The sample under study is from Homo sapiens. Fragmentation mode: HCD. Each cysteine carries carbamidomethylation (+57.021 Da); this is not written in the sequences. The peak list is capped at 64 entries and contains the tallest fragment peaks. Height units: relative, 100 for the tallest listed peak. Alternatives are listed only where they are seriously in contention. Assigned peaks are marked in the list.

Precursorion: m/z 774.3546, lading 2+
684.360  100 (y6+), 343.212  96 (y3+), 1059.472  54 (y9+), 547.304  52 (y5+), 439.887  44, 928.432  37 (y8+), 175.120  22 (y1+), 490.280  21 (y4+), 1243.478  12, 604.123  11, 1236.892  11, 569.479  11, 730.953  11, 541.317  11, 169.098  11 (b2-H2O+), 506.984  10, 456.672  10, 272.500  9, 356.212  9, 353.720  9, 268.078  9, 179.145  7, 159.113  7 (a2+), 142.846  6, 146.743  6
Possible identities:
- VSSSQMEDHGFPAR [0.99]
PTMs: none; Chemical formula: C64H98N20O23S; Theoretical neutral mass: 1546.6834 Da; Share of listed intensity explained: 68%; Bonds covered: 7 of 13; Source protein: Uncharacterized protein C10orf55 (C10orf55, Q5SWW7); Position in protein: 75-88; Organism: Homo sapiens; Precursor neutral mass: 1546.695 Da; Order not shown by the fragments: V1-Q5, E7-D8, P12-A13